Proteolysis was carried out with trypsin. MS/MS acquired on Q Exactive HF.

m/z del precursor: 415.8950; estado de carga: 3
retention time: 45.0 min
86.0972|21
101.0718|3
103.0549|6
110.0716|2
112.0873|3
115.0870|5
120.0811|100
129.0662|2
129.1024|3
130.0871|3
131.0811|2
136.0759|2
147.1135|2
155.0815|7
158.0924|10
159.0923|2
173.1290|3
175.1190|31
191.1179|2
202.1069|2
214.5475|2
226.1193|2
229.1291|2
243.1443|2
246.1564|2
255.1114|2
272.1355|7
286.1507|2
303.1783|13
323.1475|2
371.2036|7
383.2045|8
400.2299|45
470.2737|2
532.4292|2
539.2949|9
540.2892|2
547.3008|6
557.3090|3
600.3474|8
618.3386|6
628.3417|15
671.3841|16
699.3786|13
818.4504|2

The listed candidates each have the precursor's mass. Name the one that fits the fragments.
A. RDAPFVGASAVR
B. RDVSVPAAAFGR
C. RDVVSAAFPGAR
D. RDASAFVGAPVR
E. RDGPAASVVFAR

RDVVSAAFPGAR, candidate C.

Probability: 0.99
Matched peaks: 120.0811 immonium F, 400.2299 y4, 175.1190 y1, 671.3841 a7, 628.3417 b6, 303.1783 y3, 699.3786 b7, 158.0924 y1-17, 539.2949 b5-18, 600.3474 a6, 383.2045 y4-17, 371.2036 b3, 272.1355 b2, 155.0815 internal PG, 618.3386 y6, 547.3008 y5, 112.0873 immonium R-17, 557.3090 b5, 101.0718 internal GA-28, 226.1193 internal PGA, 286.1507 y3-17, 129.0662 internal GA, 246.1564 y2, 255.1114 b2-17, 470.2737 b4, 229.1291 y2-17